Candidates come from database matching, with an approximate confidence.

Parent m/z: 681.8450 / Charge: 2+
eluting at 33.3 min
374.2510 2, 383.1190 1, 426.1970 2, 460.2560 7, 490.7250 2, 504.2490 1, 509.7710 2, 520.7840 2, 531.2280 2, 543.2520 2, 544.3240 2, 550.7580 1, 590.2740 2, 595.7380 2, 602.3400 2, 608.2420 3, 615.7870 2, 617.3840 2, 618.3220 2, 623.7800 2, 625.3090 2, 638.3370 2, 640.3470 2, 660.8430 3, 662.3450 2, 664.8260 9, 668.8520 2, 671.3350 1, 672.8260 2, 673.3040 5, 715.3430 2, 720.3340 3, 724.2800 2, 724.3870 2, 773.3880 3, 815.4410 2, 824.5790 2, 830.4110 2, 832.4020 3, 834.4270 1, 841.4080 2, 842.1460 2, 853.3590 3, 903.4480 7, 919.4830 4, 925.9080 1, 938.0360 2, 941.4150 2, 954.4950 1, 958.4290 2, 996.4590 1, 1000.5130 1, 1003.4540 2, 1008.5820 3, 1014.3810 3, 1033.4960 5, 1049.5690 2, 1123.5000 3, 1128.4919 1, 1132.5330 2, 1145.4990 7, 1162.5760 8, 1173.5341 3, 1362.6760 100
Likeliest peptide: unassigned

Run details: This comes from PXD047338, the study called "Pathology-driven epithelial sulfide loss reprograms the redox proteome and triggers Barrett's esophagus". Sample species: Homo sapiens. Sample conditions: material: esophageal biopsy. The proteins had been digested by trypsin. The mass spectrometer was timsTOF Pro 2.